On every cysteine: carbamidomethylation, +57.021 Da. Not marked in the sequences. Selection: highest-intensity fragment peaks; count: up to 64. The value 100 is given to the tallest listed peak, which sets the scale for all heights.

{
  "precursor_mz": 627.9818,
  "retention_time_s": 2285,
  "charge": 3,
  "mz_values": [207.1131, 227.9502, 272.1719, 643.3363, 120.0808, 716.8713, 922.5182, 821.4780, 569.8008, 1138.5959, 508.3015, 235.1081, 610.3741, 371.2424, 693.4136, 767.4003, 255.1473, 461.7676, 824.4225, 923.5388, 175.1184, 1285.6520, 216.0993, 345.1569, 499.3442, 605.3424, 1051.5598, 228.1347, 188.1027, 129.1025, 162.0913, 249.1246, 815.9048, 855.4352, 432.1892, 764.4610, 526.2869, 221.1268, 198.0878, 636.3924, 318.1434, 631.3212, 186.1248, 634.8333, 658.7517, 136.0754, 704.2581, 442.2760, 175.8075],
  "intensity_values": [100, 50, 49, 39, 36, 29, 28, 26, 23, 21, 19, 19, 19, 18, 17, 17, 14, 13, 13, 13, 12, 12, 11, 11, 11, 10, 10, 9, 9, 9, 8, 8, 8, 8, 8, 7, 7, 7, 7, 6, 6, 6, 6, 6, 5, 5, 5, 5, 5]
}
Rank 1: SFNTFFSETGAGKHVPR - very strong, 99%
Calculated mass: 1880.9169 Da
Share of listed intensity explained: 77%
Cleavages seen: 15 of 16
Cleavage: one end was not made by the enzyme
Peak assignments: a(2) = 207.11, y(2) = 272.17, y(12)²⁺ = 643.34, imm F = 120.08, y(13)²⁺ = 716.87, y(9) = 922.52, y(8) = 821.48, y(11)²⁺ = 569.80, y(11) = 1138.60, y(4) = 508.30, b(2) = 235.11, y(3) = 371.24, y(6) = 693.41, y(14)²⁺ = 767.40, y(2)-NH3 = 255.15, y(9)²⁺ = 461.77, y(15)²⁺ = 824.42, y(1) = 175.12, y(12) = 1285.65, int(NT) = 216.10, y(10) = 1051.56, int(NT-CO) = 188.10, int(TF) = 249.12, y(15)-NH3²⁺ = 815.90, b(4)-H2O = 432.19, y(7) = 764.46, y(10)²⁺ = 526.29, int(TF-CO) = 221.13, int(NT-H2O) = 198.09, y(5) = 636.39, y(3)²⁺ = 186.12, y(12)-NH3²⁺ = 634.83

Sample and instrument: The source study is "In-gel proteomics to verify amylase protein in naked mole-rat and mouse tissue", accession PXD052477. Organisms in this study: Mus musculus and Heterocephalus glaber. enzyme=trypsin. Acquired on Orbitrap Exploris 480 with HCD.